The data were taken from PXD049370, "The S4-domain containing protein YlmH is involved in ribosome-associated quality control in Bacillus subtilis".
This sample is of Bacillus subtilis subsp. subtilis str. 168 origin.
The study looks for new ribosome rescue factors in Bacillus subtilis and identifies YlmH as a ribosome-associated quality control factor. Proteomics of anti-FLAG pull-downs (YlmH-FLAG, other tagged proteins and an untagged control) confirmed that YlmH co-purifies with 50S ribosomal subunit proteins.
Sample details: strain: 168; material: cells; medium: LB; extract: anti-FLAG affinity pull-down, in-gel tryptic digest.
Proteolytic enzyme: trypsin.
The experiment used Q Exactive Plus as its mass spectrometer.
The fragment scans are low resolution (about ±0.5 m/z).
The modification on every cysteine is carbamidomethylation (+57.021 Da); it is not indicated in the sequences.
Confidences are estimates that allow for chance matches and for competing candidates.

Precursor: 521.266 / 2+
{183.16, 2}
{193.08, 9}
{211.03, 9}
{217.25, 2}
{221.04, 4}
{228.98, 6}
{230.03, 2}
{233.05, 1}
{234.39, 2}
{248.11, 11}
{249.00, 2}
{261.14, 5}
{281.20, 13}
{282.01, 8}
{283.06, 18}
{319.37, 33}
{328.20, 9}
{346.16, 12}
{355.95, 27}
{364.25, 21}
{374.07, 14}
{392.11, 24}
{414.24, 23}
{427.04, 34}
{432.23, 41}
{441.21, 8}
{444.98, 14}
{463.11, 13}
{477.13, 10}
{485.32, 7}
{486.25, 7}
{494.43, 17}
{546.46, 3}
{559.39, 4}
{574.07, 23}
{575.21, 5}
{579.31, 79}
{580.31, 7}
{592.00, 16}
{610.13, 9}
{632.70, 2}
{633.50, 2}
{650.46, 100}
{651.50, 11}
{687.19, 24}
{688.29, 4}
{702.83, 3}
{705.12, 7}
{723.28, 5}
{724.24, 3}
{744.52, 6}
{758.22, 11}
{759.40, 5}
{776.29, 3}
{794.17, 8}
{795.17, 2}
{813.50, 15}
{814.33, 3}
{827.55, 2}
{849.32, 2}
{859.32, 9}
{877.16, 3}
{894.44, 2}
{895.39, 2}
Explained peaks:
m/z 211.03: b2-18
m/z 228.98: b2
m/z 248.11: y2
m/z 319.37: y3
m/z 364.25: a3
m/z 374.07: b3-18
m/z 392.11: b3
m/z 414.24: y4-18
m/z 432.23: y4
m/z 463.11: b4
m/z 579.31: y5
m/z 580.31: y5 isotope
m/z 610.13: b5
m/z 650.46: y6
m/z 651.50: y6 isotope
m/z 723.28: b6
m/z 724.24: b6 isotope
m/z 776.29: b7-18
m/z 813.50: y7
m/z 814.33: y7 isotope
m/z 895.39: b8
Putative peptide: [Acetyl]-EGYAFIATK (moderate, 80%)
Neutral mass: 1040.517 Da